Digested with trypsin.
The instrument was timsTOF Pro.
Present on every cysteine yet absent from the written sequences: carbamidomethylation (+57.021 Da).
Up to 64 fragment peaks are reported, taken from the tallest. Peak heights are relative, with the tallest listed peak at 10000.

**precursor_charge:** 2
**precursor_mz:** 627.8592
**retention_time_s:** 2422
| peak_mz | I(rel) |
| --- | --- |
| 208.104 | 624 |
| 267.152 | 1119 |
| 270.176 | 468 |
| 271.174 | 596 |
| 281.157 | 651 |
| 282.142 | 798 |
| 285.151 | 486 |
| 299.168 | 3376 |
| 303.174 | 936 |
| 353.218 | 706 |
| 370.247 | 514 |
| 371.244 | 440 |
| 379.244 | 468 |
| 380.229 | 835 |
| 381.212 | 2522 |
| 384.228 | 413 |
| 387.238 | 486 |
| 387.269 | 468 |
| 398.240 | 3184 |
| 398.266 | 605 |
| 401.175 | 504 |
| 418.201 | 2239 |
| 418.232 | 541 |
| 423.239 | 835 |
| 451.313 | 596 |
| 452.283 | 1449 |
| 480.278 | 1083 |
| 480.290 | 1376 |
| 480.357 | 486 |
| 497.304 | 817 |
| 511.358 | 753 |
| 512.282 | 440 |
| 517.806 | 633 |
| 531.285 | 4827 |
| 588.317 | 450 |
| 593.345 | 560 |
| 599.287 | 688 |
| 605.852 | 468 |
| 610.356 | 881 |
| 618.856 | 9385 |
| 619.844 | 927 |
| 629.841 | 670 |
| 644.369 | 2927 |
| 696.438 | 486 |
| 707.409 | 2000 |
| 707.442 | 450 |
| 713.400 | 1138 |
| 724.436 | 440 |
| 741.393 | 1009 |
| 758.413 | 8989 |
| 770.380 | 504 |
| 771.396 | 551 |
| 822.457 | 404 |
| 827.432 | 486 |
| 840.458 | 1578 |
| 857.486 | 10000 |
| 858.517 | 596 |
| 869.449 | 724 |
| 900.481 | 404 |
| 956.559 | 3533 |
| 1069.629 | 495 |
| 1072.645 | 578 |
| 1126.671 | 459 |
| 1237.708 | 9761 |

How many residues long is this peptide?
Residue count: 11.

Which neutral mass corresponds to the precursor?
1253.704 Da, calculated as (m/z − 1.00728) × 2.

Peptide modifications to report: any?
Negative.

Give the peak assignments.
303.174 y(2), 418.201 y(3), 531.285 y(4), 644.369 y(5), 758.413 y(6), 857.486 y(7), 956.559 y(8), 1069.629 y(9), 1126.671 y(10), 299.168 b(3), 398.240 b(4), 497.304 b(5), 724.436 b(7), 401.175 y(3)-NH3, 741.393 y(6)-NH3, 840.458 y(7)-NH3, 281.157 b(3)-H2O, 282.142 b(3)-NH3, 380.229 b(4)-H2O, 381.212 b(4)-NH3, 480.278 b(5)-NH3, 593.345 b(6)-H2O, 707.409 b(7)-NH3, 271.174 a(3), 696.438 a(7), 618.856 precursor-H2O^2+

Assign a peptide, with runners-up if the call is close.
QGLVVNLIDQR (99%)

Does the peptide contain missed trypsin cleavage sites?
Missed sites: 0.

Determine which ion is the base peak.
Ion: y(7). m/z: 857.486. Corresponds to the last 7 residues (VNLIDQR), charge 1+.

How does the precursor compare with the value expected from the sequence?
Error -4.3 ppm vs. calculated m/z 627.8619.